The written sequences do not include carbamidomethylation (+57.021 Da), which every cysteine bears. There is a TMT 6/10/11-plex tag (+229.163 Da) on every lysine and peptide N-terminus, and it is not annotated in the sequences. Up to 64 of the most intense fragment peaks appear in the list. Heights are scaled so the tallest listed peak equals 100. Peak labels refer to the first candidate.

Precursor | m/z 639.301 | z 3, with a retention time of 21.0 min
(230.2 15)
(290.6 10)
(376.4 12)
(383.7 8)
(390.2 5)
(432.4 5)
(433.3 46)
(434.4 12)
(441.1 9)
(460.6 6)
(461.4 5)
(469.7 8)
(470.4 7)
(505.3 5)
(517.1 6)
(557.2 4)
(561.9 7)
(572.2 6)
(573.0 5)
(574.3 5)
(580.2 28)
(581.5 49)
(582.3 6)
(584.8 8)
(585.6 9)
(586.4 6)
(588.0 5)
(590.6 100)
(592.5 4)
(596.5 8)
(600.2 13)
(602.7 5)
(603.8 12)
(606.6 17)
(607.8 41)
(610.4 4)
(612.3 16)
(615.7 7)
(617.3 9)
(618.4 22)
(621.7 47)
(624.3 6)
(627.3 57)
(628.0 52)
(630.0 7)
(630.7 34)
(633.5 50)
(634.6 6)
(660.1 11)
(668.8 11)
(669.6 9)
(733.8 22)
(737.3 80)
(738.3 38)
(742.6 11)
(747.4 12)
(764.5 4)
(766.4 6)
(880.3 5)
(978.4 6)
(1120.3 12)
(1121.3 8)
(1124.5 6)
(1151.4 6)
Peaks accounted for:
y1 +K 376.4
y2 +G 433.3
y3 +M(+15.99) 580.2
y3++ 290.6
y5 +GE 766.4
y5++ 383.7
y6++ +D 441.1
y7++ +G 469.7
y10++ +PGS 590.6
b1 +C 390.2
b3 +PS 574.3
b4 +Y 737.3
b7 +PGS 978.4
b11++ 668.8
b12++ +M(+15.99) 742.6
precursor-H2O+++ 633.5
y2 isotope 434.4
b4 isotope 738.3
Suggested sequence: CPSYPGSGDGEM(+15.99)GK [high]
PTMs: oxidation on M12; Elemental formula: C74[13C]8H128N18[15N]2O28S2; Intensity explained: 42%; Observed mass: 1914.881 Da

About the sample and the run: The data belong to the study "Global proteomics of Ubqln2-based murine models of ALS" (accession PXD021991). Species listed for the study: Homo sapiens and Mus musculus. Sample conditions: material: hippocampus; tmt channels: Ubqln2 knockout and wild type littermates mixed; method: TMT10-plex SPS-MS3, Orbitrap Fusion; fraction: 1. Proteins were proteolysed with trypsin. How were the ions fragmented? By CID. The fragment scans are low resolution (about ±0.5 m/z).